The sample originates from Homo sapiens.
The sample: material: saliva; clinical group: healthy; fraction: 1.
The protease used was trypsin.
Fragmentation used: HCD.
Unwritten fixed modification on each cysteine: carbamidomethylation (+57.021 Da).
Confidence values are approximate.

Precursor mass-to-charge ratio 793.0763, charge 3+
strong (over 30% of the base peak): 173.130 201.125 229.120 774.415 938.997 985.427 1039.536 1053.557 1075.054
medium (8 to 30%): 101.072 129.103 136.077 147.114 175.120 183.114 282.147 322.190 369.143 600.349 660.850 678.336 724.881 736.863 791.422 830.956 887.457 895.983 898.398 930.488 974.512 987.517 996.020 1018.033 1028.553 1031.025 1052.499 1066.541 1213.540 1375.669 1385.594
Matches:
* EVASNSELVQ[Deamidated]SSRSEVTELRR (strong)
Intensity explained: 44%; Bond coverage: 8 of 20; Protein: Keratin, type I cytoskeletal 16 (KRT16, P08779); Measured neutral mass: 2376.207 Da; Order not shown by the fragments: E1-V2, S6-E7, Q10-R20
Fragment assignments:
y1+: 175.120
a2+: 201.125
b2+: 229.120
b3-H2O+: 282.147
y12++: 724.881
y13++: 774.415
y14++: 830.956
y16-NH3++: 930.488
y16++: 938.997
y17++: 996.020
y18-NH3++: 1031.025
y18++: 1039.536
y19-NH3++: 1066.541
y19++: 1075.054